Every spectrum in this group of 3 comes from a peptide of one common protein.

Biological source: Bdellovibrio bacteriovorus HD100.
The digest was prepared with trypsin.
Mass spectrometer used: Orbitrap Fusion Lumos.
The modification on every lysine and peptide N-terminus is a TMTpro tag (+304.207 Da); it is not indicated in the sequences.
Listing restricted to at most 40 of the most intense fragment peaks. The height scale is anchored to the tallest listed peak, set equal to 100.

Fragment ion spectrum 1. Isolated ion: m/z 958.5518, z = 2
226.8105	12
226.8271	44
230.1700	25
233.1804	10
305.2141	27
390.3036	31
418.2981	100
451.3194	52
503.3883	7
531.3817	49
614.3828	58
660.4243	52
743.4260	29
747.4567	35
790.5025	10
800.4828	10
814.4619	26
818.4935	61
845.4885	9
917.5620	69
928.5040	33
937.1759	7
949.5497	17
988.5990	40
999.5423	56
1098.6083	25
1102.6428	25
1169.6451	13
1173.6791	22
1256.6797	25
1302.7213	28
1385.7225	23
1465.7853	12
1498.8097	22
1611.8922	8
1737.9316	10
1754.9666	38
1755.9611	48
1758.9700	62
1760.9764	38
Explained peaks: 451.3194 y1 +K; 614.3828 y2 +Y; 743.4260 y3 +E; 814.4619 y4 +A; 928.5040 y5 +N; 999.5423 y6 +A; 1098.6083 y7 +V; 1169.6451 y8 +A; 1256.6797 y9 +S; 1385.7225 y10 +E; 1498.8097 y11 +I; 418.2981 b1 +L; 531.3817 b2 +I; 660.4243 b3 +E; 747.4567 b4 +S; 818.4935 b5 +A; 917.5620 b6 +V; 988.5990 b7 +A; 1102.6428 b8 +N; 1173.6791 b9 +A; 1302.7213 b10 +E; 1465.7853 b11 +Y; 800.4828 b5-H2O; 390.3036 a1; 503.3883 a2; 790.5025 a5; 949.5497 parent-H2O²⁺; 305.2141 tag ion
First choice: LIESAVANAEYK, 0.99

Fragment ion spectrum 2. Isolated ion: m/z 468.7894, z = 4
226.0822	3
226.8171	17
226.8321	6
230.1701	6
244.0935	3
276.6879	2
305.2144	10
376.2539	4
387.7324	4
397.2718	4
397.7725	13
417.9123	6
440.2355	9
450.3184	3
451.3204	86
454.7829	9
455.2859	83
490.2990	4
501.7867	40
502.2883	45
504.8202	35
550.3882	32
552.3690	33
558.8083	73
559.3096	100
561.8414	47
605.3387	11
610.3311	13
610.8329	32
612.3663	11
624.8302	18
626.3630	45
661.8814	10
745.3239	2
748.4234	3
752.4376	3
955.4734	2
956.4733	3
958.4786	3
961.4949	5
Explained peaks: 451.3204 y1 +K; 550.3882 y2 +V; 397.7725 b2²⁺ +GK; 455.2859 b3²⁺ +D; 504.8202 b4²⁺ +V; 561.8414 b5²⁺ +N; 626.3630 b6²⁺ +E; 661.8814 b7²⁺ +A; 226.0822 internal-NE-H2O; 244.0935 internal-NE; 305.2144 tag ion
First choice: GKDVNEAVK, 0.99

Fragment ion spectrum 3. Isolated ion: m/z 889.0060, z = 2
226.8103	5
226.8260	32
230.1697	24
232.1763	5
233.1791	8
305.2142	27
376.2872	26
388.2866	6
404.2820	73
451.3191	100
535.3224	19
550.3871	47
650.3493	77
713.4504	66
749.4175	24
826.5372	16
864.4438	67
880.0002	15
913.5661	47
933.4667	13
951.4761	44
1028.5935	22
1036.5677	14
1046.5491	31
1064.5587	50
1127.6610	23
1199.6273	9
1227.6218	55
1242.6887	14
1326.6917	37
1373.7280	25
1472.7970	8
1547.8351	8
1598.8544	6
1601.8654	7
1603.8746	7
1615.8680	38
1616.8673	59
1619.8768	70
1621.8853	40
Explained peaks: 451.3191 y1 +K; 550.3871 y2 +V; 713.4504 y3 +Y; 826.5372 y4 +L; 913.5661 y5 +S; 1028.5935 y6 +D; 1127.6610 y7 +V; 1242.6887 y8 +D; 1373.7280 y9 +M; 404.2820 b1 +V; 535.3224 b2 +M; 650.3493 b3 +D; 749.4175 b4 +V; 864.4438 b5 +D; 951.4761 b6 +S; 1064.5587 b7 +L; 1227.6218 b8 +Y; 1326.6917 b9 +V; 933.4667 b6-H2O; 1046.5491 b7-H2O; 376.2872 a1; 1036.5677 a7; 1199.6273 a8; 880.0002 parent-H2O²⁺; 305.2142 tag ion
First choice: VMDVDSLYVK, 0.99

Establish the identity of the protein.
Large ribosomal subunit protein uL22 (rplV, Q6MJ19).

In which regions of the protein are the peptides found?
GKDVNEAVK (26-34), LIESAVANAEYK (50-61), VMDVDSLYVK (63-72).

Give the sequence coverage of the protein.
They cover 28% of the protein, 31 of its 110 residues.